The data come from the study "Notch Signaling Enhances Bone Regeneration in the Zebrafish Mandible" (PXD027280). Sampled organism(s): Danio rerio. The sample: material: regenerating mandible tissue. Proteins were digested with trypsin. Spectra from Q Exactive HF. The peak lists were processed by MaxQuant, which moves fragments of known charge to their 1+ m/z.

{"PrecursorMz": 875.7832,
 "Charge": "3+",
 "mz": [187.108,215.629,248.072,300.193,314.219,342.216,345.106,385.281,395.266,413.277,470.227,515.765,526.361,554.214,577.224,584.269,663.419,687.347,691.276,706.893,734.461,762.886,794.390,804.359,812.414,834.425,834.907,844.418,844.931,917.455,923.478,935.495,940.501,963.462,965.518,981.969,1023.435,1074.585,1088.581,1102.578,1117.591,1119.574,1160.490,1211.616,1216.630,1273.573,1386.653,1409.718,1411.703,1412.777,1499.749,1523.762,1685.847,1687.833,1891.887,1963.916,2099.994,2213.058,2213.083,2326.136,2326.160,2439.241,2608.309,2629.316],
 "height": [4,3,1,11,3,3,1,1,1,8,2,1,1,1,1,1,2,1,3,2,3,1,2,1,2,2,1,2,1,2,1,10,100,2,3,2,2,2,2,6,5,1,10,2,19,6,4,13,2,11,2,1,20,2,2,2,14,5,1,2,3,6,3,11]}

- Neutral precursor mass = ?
  Evaluating 3 × (m/z − 1.00728) gives 2624.328 Da.

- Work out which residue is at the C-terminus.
  K, lysine.

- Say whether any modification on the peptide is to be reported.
  Yes. Modification(s): carbamidomethylation on C8.

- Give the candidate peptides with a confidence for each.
  SVILLHAC[+57.0215]AHNPTGVDPRPEQWK (firm, 99%)

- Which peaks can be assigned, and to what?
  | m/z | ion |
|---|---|
| 687.35 | y5 |
| 940.50 | y7 |
| 1211.62 | y10 |
| 1409.72 | y12 |
| 1523.76 | y13 |
| 1891.89 | y16 |
| 981.97 | y17^2 |
| 2099.99 | y18 |
| 2213.06 | y19 |
| 2326.16 | y20 |
| 2439.24 | y21 |
| 187.11 | b2 |
| 300.19 | b3 |
| 413.28 | b4 |
| 526.36 | b5 |
| 663.42 | b6 |
| 734.46 | b7 |
| 965.52 | b9 |
| 1102.58 | b10 |
| 1216.63 | b11 |
| 1685.85 | b16 |
| 923.48 | y7-NH3 |
| 395.27 | b4-H2O |
| 834.43 | b16-H2O^2 |
| 834.91 | b16-NH3^2 |
| 385.28 | a4 |
| 1074.59 | a10 |
| 470.23 | PTGVD internal |
| 794.39 | PRPEQW internal |

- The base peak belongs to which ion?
  At m/z 940.501 the ion is y7, which denotes the last 7 residues (PRPEQWK), charge 1+.

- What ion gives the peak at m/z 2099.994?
  The peak at m/z 2099.994 is the ion y18, which here means the last 18 residues (HACAHNPTGVDPRPEQWK), charge 1+.

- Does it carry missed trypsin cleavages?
  Zero missed sites.